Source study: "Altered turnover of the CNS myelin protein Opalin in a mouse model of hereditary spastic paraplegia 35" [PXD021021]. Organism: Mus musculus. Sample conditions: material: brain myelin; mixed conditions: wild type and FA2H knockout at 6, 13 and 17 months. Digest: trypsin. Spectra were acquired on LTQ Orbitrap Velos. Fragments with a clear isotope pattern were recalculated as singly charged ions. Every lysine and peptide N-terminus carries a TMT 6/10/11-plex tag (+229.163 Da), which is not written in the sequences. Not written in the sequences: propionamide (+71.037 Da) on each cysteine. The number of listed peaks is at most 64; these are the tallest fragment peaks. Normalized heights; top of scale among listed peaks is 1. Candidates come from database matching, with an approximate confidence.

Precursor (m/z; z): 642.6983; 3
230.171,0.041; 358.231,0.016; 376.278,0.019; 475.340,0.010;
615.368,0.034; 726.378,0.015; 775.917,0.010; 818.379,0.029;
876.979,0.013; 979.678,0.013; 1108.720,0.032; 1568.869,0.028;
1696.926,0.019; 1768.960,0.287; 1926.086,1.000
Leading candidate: QSEEDEFKVK - 90%
PTMs: only the fixed ones
Molecular formula: C77[13C]12H143N16[15N]3O27
Calculated mass: 1925.0714 Da
Intensity explained: 77%
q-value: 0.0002
From protein: PALM2-AKAP2 fusion protein (Pakap, O54931)
Stretches of unproven order: S2-D5, F7-K8
Fragment annotation:
230.171,0.041 whole tag; 358.231,0.016 b1+; 376.278,0.019 y1+; 475.340,0.010 ?;
615.368,0.034 ?; 726.378,0.015 b8++; 775.917,0.010 b9++; 818.379,0.029 b5+;
876.979,0.013 ?; 979.678,0.013 y4+; 1108.720,0.032 y5+; 1568.869,0.028 y9+;
1696.926,0.019 ?; 1768.960,0.287 ?; 1926.086,1.000 p+